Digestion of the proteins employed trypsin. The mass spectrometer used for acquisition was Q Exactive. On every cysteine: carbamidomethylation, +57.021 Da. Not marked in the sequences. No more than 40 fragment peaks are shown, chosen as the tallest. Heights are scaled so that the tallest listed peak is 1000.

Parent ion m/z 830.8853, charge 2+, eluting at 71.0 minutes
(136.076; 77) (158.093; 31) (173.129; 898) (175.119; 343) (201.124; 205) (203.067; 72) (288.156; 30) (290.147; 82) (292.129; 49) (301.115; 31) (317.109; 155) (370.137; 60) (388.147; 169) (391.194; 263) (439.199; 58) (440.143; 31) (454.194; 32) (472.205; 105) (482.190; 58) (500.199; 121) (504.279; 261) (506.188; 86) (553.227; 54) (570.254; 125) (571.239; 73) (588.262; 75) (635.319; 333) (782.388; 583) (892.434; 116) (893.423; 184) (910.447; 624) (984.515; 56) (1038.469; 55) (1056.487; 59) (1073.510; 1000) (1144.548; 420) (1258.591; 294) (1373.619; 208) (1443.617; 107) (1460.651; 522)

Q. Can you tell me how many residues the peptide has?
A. Residue count: 14.

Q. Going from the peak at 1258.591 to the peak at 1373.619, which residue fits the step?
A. A difference of 115.028 is observed; it matches aspartate (D), residue mass 115.027.

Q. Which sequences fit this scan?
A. SISDNAYQFMLTDR
Probability: 0.99

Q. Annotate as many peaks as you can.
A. 136.076 is immonium Y | 158.093 is y1-17 | 173.129 is a2 | 175.119 is y1 | 201.124 is b2 | 203.067 is int SD | 288.156 is b3 | 290.147 is y2 | 292.129 is int YQ | 301.115 is int DNA | 317.109 is int SDN | 388.147 is int SDNA | 391.194 is y3 | 439.199 is int YQF | 500.199 is b5-17 | 504.279 is y4 | 570.254 is b6-18 | 571.239 is b6-17 | 588.262 is b6 | 635.319 is y5 | 782.388 is y6 | 892.434 is y7-18 | 893.423 is y7-17 | 910.447 is y7 | 1056.487 is y8-17 | 1073.510 is y8 | 1144.548 is y9 | 1258.591 is y10 | 1373.619 is y11 | 1443.617 is y12-17 | 1460.651 is y12

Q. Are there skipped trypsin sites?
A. Zero.

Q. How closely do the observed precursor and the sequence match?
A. The calculated value is m/z 830.8854, and the resulting error is -0.1 ppm.

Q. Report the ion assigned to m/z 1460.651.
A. m/z 1460.651 is identified as y12, representing the last 12 residues (SDNAYQFMLTDR), charge 1+.

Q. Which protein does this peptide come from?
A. Myosin-2 (Myh2, G3UW82), residues 157 to 170; number of other genes with the same peptide: 5.